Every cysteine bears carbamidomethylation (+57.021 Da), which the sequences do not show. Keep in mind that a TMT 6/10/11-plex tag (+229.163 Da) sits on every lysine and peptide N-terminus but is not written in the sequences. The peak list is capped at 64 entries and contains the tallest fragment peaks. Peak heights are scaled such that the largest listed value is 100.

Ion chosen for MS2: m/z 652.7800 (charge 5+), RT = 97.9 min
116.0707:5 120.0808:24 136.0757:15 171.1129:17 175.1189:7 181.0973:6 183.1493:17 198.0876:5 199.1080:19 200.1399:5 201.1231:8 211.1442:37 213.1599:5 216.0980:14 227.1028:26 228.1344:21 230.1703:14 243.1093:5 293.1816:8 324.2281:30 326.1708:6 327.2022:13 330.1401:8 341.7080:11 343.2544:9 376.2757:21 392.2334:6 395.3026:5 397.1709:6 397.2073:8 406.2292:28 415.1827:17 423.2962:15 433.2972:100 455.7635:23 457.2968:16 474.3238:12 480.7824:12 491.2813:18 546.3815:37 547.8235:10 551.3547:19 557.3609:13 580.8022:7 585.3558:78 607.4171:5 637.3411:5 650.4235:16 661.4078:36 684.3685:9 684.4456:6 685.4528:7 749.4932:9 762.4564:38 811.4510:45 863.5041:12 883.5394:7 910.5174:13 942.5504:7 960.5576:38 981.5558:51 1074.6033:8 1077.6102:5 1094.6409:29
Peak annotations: 376.2757 -> y1 +K; 433.2972 -> y2 +G; 546.3815 -> y3 +L; 661.4078 -> y4 +D; 762.4564 -> y5 +T; 863.5041 -> y6 +T; 960.5576 -> y7 +P; 480.7824 -> y7²⁺; 1074.6033 -> y8 +N; 343.2544 -> b1 +L; 457.2968 -> b2 +N; 585.3558 -> b3 +Q; 811.4510 -> b5 +PE; 910.5174 -> b6 +V; 981.5558 -> b7 +A; 1094.6409 -> b8 +I; 942.5504 -> y7-H2O; 1077.6102 -> b8-NH3; 557.3609 -> a3; 171.1129 -> int(VA); 181.0973 -> int(PT-H2O); 183.1493 -> int(IP-CO); 198.0876 -> int(QS-H2O); 199.1080 -> int(PT); 200.1399 -> int(VQ-CO); 211.1442 -> int(IP); 213.1599 -> int(LV); 216.0980 -> int(QS); 227.1028 -> int(PE); 228.1344 -> int(VQ); 243.1093 -> int(NQ); 324.2281 -> int(IPL); 326.1708 -> int(PEV); 327.2022 -> int(VQV); 330.1401 -> int(SQN); 397.2073 -> int(PEVA); 415.1827 -> int(PTTD); 423.2962 -> int(PLLV); 551.3547 -> int(PLLVQ); 650.4235 -> int(PLLVQV); 230.1703 -> tag ion
Rank 1: LNQPEVAIPLLVQVVQSQNPTTDLGK (99%)
Mods: only the fixed ones | Calculated mass: 3258.8593 Da | Precursor error: +1.3 ppm | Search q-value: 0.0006 | Measured neutral mass: 3258.864 Da | Order taken from the database: P4-E5, P9-Q18

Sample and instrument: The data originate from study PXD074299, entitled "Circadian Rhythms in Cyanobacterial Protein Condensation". In terms of species, the sample is from Synechococcus elongatus PCC 7942 = FACHB-805. Sample conditions: strain: PCC 7942; time: dawn; extract: soluble supernatant fraction. Proteolytic enzyme: trypsin. Fragmentation by HCD; spectra measured on Orbitrap Fusion Lumos.